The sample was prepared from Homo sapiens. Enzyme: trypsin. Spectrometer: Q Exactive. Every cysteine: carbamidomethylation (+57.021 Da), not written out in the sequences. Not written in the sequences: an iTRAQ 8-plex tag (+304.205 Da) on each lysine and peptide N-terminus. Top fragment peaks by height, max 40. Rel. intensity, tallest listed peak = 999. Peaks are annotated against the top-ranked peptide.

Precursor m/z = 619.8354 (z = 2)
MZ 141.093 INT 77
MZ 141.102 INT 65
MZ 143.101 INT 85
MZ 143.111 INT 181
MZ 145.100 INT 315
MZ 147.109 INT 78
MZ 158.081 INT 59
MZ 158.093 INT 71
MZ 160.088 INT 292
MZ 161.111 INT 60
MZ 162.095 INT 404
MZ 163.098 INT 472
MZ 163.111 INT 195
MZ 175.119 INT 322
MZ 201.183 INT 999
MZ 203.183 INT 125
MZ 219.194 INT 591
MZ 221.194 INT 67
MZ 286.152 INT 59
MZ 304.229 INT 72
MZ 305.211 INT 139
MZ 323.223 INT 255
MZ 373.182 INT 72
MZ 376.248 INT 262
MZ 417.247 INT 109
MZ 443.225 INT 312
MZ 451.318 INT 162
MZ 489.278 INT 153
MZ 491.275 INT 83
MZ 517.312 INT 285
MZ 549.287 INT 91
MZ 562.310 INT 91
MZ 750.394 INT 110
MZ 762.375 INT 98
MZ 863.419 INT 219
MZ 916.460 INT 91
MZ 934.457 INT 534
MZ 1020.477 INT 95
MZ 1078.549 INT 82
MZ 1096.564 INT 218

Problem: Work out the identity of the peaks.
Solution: 158.093 [y1-NH3] | 175.119 [y1] | 286.152 [y2-NH3] | 305.211 [tag ion] | 373.182 [y3-NH3] | 376.248 [b1] | 489.278 [y4] | 750.394 [b5] | 762.375 [y7] | 863.419 [y8]

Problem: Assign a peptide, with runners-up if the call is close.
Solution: ATGSEVSQR, confident